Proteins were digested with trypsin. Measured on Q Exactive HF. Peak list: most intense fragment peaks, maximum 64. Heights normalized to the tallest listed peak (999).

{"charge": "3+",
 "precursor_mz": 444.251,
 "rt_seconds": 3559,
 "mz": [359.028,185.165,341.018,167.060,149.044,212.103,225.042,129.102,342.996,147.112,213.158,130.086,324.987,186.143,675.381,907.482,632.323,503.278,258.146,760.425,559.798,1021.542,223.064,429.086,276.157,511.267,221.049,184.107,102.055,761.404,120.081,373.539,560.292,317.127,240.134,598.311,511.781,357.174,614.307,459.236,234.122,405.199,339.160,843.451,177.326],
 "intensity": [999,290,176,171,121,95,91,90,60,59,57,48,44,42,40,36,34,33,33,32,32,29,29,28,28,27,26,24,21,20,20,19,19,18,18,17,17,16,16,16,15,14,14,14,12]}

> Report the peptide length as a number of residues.
The peptide has 11 residues.

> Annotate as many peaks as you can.
  147.11 y1 +K
  276.16 y2 +E
  503.28 y4 +NL
  632.32 y5 +E
  760.43 y6 +K
  907.48 y7 +F
  1021.54 y8 +N
  511.27 y8^2
  559.80 y9^2 +P
  213.16 b2 +VL
  129.10 y1-H2O
  130.09 y1-NH3
  258.15 y2-H2O
  614.31 y5-H2O
  185.17 a2
  357.17 internal ENL
  102.06 Imm-E
  120.08 Imm-F

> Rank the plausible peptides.
VLPNFKENLEK, near certain, 99%

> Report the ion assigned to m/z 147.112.
m/z 147.112 represents y1, namely the last residue (K), charge 1+.

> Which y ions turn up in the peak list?
y1, y2, y4, y5, y6, y7, y8 and y9.